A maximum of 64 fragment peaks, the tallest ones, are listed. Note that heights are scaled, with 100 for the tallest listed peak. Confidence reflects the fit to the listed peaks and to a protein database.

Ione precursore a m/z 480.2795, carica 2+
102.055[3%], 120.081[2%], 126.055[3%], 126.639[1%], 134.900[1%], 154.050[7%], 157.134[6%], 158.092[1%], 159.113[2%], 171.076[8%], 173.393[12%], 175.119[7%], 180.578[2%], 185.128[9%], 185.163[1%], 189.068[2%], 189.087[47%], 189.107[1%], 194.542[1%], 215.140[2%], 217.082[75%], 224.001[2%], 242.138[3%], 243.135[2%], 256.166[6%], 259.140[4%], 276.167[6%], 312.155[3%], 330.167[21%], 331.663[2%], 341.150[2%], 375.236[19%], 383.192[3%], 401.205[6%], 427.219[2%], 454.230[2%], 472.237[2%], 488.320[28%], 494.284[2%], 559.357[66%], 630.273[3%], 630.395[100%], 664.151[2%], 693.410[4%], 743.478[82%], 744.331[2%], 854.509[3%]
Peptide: SELAALVTR (secure, 99%)
Modified residues: none
Elemental formula: C41H74N12O14
Calculated monoisotopic mass: 958.5447 Da
Mass error: -0.3 ppm
Share of listed intensity explained: 88%
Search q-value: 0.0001
From protein: Uncharacterized protein (FEAC_08180, A0A0D8FWQ9)
Location: 13-21
Species: Ferrimicrobium acidiphilum
Measured neutral mass: 958.544 Da
Peaks accounted for:
y_1 175.119
y_2 276.167
y_3 375.236
y_4 488.320
y_5 559.357
y_6 630.395
y_7 743.478
b_2 217.082
b_3 330.167
b_4 401.205
b_5 472.237
y_1-NH3 158.092
y_2-NH3 259.140
y_8-H2O 854.509
b_3-H2O 312.155
b_4-H2O 383.192
b_5-H2O 454.230
a_2 189.087
internal LA-CO 157.134
internal LA 185.128
internal EL-CO 215.140
internal EL 243.135
internal LAA 256.166
immonium E 102.055

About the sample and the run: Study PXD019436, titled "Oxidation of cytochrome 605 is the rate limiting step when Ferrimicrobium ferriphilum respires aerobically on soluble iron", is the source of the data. Source organism: Ferrimicrobium acidiphilum DSM 19497. Sample conditions: run type: fraction series; strain: DSM 19497; material: cells; fraction: basic reverse phase fraction 08. Cleaved with trypsin. Peptides were fragmented with HCD and the spectra were recorded on Orbitrap Fusion.